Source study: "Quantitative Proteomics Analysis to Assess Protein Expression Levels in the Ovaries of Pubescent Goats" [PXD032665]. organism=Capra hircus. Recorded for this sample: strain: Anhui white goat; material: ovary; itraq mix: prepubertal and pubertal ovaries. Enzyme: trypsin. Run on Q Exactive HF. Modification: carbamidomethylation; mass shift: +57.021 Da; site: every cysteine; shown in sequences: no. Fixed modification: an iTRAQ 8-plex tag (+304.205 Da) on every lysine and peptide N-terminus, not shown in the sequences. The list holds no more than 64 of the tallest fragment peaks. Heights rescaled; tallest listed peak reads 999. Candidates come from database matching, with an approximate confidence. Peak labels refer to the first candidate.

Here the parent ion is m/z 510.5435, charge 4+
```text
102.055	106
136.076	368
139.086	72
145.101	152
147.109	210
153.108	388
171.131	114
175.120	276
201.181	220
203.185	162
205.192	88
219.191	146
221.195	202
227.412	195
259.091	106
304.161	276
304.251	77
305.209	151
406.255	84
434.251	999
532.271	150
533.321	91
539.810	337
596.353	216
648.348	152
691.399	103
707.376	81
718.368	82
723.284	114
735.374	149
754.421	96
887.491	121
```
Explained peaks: imm(E) 102.06 | y1 175.12 | EE internal 259.09 | y2 304.16 | cleaved tag 305.21 | a1 406.26 | b1 434.25 | y4 532.27 | b2 533.32 | y6(2+) 539.81 | y7(2+) 596.35 | b3 648.35 | b4 735.37
Interpretation: EVDSLLNKVEER
Match confidence: very high
Molecular formula: C74[13C]14H151N23[15N]2O29
Precursor error: -3.5 ppm
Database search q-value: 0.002
Protein match: Spermine synthase (SMS, A0A452DU00)
Position in protein: 78-89
Observed mass: 2038.145 Da
Order not shown by the fragments: N7-K8, V9-E10